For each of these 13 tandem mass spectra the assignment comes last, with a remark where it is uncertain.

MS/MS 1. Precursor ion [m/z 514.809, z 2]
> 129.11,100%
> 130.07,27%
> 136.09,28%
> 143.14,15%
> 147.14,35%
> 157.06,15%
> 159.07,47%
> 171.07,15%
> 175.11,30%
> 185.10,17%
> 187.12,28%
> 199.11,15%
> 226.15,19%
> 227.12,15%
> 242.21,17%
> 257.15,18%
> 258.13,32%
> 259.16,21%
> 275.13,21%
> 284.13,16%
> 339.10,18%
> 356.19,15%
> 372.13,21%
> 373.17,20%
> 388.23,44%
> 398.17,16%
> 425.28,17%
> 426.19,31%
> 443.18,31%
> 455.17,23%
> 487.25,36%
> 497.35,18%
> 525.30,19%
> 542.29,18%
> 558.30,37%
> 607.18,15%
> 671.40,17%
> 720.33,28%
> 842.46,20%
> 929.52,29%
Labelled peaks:
- 147.14: y(1)
- 275.13: y(2)
- 388.23: y(3)
- 487.25: y(4)
- 372.13: b(3)
- 542.29: b(4)
- 129.11: y(1)-H2O
- 257.15: y(2)-H2O
- 258.13: y(2)-NH3
Ranked matches:
* QDQK(+42.01)VLKK - 0.80
* (+42.01)-QDQKVLKK - 0.15
Too few site-determining ions to place the modification firmly.
Neutral mass: 1027.603 Da

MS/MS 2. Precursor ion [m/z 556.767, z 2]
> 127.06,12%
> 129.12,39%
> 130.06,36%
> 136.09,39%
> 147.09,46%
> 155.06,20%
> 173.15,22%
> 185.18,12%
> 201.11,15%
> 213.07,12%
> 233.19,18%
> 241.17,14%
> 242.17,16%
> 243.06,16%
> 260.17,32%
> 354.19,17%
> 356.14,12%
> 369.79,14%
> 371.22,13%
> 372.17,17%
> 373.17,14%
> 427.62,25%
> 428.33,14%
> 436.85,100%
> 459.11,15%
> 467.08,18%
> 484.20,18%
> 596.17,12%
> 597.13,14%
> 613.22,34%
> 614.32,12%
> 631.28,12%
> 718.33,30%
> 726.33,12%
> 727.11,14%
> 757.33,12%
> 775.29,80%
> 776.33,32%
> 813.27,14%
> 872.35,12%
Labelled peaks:
- 147.09: y(1)
- 260.17: y(2)
- 631.28: y(5)
- 718.33: y(6)
- 775.29: y(7)
- 872.35: y(8)
- 436.85: y(8)²⁺
- 241.17: b(2)
- 596.17: b(6)
- 129.12: y(1)-H2O
- 242.17: y(2)-H2O
- 371.22: y(3)-H2O
- 372.17: y(3)-NH3
- 757.33: y(7)-H2O
- 213.07: a(2)
- 776.33: y(7)+i
Ranked matches:
* (-17.03)-QEPGSNQEIK - 0.99
Formula: C46H73N13O19 | Backbone bonds with an ion: 7 of 9 | Neutral mass: 1111.519 Da

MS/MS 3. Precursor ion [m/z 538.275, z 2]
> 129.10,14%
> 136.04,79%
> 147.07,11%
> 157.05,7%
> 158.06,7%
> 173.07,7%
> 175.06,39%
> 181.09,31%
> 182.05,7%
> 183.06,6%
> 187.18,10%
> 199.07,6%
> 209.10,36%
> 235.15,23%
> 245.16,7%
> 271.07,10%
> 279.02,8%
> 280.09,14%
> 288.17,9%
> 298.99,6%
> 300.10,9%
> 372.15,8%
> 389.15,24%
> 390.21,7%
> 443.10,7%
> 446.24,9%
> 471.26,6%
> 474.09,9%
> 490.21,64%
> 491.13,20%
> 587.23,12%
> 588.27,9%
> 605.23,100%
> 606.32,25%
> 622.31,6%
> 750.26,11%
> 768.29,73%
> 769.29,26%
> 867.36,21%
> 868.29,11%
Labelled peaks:
- 175.06: y(1)
- 288.17: y(2)
- 389.15: y(3)
- 490.21: y(4)
- 605.23: y(5)
- 768.29: y(6)
- 867.36: y(7)
- 209.10: b(2)
- 471.26: b(4)
- 157.05: y(1)-H2O
- 271.07: y(2)-NH3
- 372.15: y(3)-NH3
- 587.23: y(5)-H2O
- 750.26: y(6)-H2O
- 181.09: a(2)
- 280.09: a(3)
- 443.10: a(4)
- 136.04: immonium Y
- 390.21: y(3)+i
- 491.13: y(4)+i
- 606.32: y(5)+i
- 769.29: y(6)+i
- 868.29: y(7)+i
Ranked matches:
* (-17.03)-QPVYDTTIR - 0.99
Formula: C48H74N12O16 | Backbone bonds with an ion: 7 of 8 | Neutral mass: 1074.535 Da

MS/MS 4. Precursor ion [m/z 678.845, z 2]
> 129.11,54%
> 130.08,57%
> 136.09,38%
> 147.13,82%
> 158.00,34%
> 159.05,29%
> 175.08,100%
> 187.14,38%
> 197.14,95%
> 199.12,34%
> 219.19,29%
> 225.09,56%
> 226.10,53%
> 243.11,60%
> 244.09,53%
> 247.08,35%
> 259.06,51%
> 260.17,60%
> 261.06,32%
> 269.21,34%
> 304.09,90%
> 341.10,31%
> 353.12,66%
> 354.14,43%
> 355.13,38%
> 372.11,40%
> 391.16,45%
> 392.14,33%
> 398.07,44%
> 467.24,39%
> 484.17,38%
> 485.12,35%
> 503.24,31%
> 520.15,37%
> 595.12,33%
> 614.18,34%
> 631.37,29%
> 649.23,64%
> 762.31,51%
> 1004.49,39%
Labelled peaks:
- 147.13: y(1)
- 260.17: y(2)
- 391.16: y(3)
- 520.15: y(4)
- 649.23: y(5)
- 762.31: y(6)
- 1004.49: y(8)
- 225.09: b(2)
- 353.12: b(3)
- 467.24: b(4)
- 129.11: y(1)-H2O
- 631.37: y(5)-H2O
- 197.14: a(2)
- 503.24: y(8)²⁺ or y(4)-NH3
Ranked matches:
* (-17.03)-QIQNQLEEMLK - 0.99
Formula: C58H97N15O20S | Backbone bonds with an ion: 9 of 10 | Neutral mass: 1355.675 Da

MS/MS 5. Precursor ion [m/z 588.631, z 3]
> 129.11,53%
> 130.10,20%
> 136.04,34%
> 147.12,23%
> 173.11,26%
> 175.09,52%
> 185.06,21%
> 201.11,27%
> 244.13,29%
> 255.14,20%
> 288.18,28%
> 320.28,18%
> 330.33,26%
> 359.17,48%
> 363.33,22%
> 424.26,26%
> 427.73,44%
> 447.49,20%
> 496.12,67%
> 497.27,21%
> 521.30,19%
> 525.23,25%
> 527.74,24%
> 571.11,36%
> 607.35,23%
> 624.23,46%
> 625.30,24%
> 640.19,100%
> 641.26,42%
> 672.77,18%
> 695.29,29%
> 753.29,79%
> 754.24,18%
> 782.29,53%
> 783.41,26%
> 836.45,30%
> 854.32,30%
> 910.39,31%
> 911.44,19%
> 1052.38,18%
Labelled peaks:
- 175.09: y(1)
- 288.18: y(2)
- 359.17: y(3)
- 496.12: y(4)
- 624.23: y(5)
- 695.29: y(6)
- 782.29: y(7)
- 910.39: y(8)
- 525.23: b(4)
- 640.19: b(5)
- 753.29: b(6)
- 854.32: b(7)
- 427.73: b(7)²⁺
- 571.11: b(10)²⁺
- 607.35: y(5)-NH3
- 1052.38: b(9)-NH3
- 497.27: y(4)+i
- 625.30: y(5)+i
- 641.26: b(5)+i
- 754.24: b(6)+i
- 783.41: y(7)+i
- 911.44: y(8)+i
Ranked matches:
* (-17.03)-QQREDITQSAQHALR - 0.99
Formula: C72H118N26O26 | Backbone bonds with an ion: 11 of 14 | Neutral mass: 1762.871 Da

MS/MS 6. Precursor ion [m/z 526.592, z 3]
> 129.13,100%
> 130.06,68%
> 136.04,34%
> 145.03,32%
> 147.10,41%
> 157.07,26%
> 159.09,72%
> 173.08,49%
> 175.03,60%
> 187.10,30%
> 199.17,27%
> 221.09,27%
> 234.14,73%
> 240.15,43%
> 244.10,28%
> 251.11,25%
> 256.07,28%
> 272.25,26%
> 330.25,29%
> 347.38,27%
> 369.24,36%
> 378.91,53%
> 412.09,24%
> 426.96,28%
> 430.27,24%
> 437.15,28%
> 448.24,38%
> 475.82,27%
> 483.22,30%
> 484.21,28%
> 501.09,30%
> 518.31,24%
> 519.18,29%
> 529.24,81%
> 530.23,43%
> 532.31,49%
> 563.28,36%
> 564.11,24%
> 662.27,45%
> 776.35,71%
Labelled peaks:
- 147.10: y(1)
- 234.14: y(2)
- 448.24: y(4)
- 563.28: y(5)
- 662.27: y(6)
- 776.35: y(7)
- 519.18: b(4)
- 330.25: y(3)-NH3
- 430.27: y(4)-H2O
- 240.15: b(2)-H2O
- 501.09: b(4)-H2O
- 159.09: immonium W
Ranked matches:
* EKNM(+15.99)PWNVDTLSK - 0.98
Formula: C68H108N18O23S | Backbone bonds with an ion: 7 of 12 | Neutral mass: 1576.754 Da

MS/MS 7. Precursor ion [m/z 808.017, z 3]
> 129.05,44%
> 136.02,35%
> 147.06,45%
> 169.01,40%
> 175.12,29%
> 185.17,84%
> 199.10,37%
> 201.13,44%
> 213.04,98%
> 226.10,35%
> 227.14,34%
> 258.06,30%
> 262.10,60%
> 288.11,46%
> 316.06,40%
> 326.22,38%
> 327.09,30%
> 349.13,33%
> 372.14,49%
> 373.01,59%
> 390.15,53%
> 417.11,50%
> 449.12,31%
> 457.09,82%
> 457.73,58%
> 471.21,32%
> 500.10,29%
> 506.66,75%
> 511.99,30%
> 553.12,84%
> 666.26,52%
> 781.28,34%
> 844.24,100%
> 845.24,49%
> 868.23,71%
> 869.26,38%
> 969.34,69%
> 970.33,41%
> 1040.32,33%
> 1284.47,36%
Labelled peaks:
- 147.06: y(1)
- 262.10: y(2)
- 390.15: y(3)
- 553.12: y(4)
- 666.26: y(5)
- 781.28: y(6)
- 868.23: y(7)
- 969.34: y(8)
- 1284.47: y(11)
- 169.01: b(2)
- 316.06: b(3)
- 129.05: y(1)-H2O
- 500.10: b(5)-H2O
- 844.24: b(8)-H3PO4
- 471.21: b(9)-H3PO4²⁺
- 288.11: a(3)
- 136.02: immonium Y
- 845.24: b(8)-H3PO4+i
- 869.26: y(7)+i
- 970.33: y(8)+i
Ranked matches:
* (-17.03)-QGFSDKES(+79.97)PVSDLTSDLYQDK - 0.65
* (-17.03)-QGFS(+79.97)DKESPVSDLTSDLYQDK - 0.30
Too few site-determining ions to place the modification firmly.
Neutral mass: 2421.029 Da

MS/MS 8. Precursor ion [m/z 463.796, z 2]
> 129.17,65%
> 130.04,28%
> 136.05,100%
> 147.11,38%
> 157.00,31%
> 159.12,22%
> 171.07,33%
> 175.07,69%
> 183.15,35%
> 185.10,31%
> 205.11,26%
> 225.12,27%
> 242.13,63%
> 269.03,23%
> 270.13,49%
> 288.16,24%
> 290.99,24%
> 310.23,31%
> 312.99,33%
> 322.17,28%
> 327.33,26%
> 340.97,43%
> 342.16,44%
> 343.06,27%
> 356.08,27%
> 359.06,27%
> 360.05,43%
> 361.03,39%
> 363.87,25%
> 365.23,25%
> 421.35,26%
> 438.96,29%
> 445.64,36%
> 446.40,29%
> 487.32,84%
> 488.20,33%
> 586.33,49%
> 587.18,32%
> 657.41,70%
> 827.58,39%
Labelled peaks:
- 175.07: y(1)
- 288.16: y(2)
- 586.33: y(4)
- 657.41: y(5)
- 827.58: y(7)
- 157.00: b(2)
- 270.13: b(3)
- 129.17: a(2)
- 242.13: a(3)
Ranked matches:
* VGLAK(+42.01)QLR - 0.99
Formula: C41H75N13O11 | Backbone bonds with an ion: 6 of 7 | Neutral mass: 925.577 Da

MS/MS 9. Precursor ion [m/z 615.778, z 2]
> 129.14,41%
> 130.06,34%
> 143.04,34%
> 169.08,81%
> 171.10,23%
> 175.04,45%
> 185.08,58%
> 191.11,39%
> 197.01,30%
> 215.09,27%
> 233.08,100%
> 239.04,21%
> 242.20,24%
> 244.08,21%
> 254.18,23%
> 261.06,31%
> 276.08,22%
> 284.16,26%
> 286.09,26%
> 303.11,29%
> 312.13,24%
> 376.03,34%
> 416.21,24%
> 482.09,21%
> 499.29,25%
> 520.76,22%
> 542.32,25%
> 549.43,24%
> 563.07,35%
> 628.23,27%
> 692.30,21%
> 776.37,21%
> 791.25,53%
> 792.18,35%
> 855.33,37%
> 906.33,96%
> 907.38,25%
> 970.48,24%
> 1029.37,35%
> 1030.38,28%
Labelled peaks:
- 175.04: y(1)
- 303.11: y(2)
- 416.21: y(3)
- 563.07: y(4)
- 692.30: y(5)
- 855.33: y(6)
- 970.48: y(7)
- 542.32: y(8)²⁺
- 261.06: b(2)
- 376.03: b(3)
- 286.09: y(2)-NH3
- 244.08: b(2)-NH3
- 233.08: a(2)
Ranked matches:
* M(+15.99)LDYEM(+15.99)LQR - 0.99
Formula: C51H83N13O18S2 | Backbone bonds with an ion: 8 of 8 | Neutral mass: 1229.541 Da

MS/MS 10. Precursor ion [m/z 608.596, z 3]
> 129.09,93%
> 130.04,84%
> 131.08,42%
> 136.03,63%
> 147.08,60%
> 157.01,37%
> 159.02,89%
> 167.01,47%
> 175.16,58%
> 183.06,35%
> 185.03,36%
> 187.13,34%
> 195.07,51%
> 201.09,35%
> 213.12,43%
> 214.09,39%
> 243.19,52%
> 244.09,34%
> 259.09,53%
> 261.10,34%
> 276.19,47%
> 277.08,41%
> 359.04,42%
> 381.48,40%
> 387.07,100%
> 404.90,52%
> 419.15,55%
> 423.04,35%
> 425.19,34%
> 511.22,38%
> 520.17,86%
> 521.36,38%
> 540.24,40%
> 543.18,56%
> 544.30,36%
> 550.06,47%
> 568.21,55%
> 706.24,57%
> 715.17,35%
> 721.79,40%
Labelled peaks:
- 147.08: y(1)
- 261.10: y(2)
- 419.15: y(4)
- 520.17: y(5)
- 706.24: y(6)
- 568.21: b(4)
- 715.17: b(5)
- 136.03: immonium Y
- 159.02: immonium W
- 521.36: y(5)+i
Ranked matches:
* EM(+15.99)QYFM(+15.99)QQWTGTNK - 0.99
Formula: C79H114N20O26S2 | Backbone bonds with an ion: 7 of 13 | Neutral mass: 1822.766 Da

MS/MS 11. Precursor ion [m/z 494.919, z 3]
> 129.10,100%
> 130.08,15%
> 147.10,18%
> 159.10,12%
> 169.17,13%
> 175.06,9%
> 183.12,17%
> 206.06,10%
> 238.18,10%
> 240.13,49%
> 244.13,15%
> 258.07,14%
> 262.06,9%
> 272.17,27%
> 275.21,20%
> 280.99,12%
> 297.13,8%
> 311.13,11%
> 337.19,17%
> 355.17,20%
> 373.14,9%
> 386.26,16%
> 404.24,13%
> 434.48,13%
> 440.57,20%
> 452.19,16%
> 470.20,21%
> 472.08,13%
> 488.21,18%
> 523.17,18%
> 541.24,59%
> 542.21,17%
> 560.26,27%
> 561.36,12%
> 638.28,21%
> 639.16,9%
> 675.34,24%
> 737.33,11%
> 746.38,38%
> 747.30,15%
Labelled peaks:
- 147.10: y(1)
- 275.21: y(2)
- 404.24: y(3)
- 560.26: y(5)
- 675.34: y(6)
- 746.38: y(7)
- 472.08: y(9)²⁺
- 240.13: b(2)
- 355.17: b(3)
- 470.20: b(4)
- 541.24: b(5)
- 638.28: b(6)
- 737.33: b(7)
- 129.10: y(1)-H2O
- 386.26: y(3)-H2O
- 337.19: b(3)-H2O
- 452.19: b(4)-H2O
- 523.17: b(5)-H2O
- 542.21: b(5)+i
- 561.36: y(5)+i
- 639.16: b(6)+i
- 747.30: y(7)+i
Ranked matches:
* (-18.01)-EKDDAPVADGVEKK - 0.99
Formula: C63H103N17O24 | Backbone bonds with an ion: 11 of 13 | Neutral mass: 1481.735 Da

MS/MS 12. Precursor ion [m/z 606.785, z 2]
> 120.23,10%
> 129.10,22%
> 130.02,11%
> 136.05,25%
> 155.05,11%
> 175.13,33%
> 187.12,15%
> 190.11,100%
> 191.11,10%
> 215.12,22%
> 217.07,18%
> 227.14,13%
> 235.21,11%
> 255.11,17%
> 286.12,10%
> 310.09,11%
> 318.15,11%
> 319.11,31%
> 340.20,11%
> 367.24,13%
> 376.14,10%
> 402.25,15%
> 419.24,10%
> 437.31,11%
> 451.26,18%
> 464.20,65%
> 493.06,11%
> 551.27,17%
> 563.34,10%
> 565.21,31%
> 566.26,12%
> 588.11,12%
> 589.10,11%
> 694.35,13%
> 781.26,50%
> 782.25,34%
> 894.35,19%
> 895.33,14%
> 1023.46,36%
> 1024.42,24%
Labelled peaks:
- 175.13: y(1)
- 402.25: y(3)
- 565.21: y(4)
- 694.35: y(5)
- 781.26: y(6)
- 894.35: y(7)
- 1023.46: y(8)
- 190.11: b(1)
- 319.11: b(2)
- 286.12: y(2)-NH3
- 136.05: immonium Y
- 566.26: y(4)+i
- 895.33: y(7)+i
- 1024.42: y(8)+i
Ranked matches:
* (+42.01)-M(+15.99)ELSEYVQR - 0.99
Formula: C51H81N13O19S | Backbone bonds with an ion: 7 of 8 | Neutral mass: 1211.555 Da

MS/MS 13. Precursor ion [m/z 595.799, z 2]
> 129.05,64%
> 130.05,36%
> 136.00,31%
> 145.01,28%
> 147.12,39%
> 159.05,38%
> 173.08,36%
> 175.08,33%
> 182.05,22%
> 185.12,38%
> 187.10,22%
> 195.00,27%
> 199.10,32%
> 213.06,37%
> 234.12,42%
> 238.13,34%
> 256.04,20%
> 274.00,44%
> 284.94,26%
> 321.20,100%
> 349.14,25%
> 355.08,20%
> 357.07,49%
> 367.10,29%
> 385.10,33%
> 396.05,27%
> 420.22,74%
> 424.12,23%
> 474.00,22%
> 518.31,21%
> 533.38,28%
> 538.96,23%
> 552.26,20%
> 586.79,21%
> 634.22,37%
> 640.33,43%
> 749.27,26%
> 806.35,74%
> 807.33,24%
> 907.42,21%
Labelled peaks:
- 147.12: y(1)
- 234.12: y(2)
- 321.20: y(3)
- 420.22: y(4)
- 533.38: y(5)
- 634.22: y(6)
- 749.27: y(7)
- 806.35: y(8)
- 907.42: y(9)
- 213.06: b(2)
- 385.10: b(4)
- 129.05: y(1)-H2O
- 195.00: b(2)-H2O
- 367.10: b(4)-H2O
- 424.12: b(5)-H2O
- 185.12: a(2)
- 256.04: a(3)
- 586.79: parent-H2O²⁺
- 807.33: y(8)+i
Ranked matches:
* (-17.03)-QTATGDTIVSSK - 0.99
Formula: C49H83N13O21 | Backbone bonds with an ion: 10 of 11 | Neutral mass: 1189.583 Da

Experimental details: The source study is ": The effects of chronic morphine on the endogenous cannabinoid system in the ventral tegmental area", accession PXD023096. The sample comes from Rattus norvegicus. Instrument = Orbitrap Fusion Lumos. Fragment tolerance: 0.5 m/z.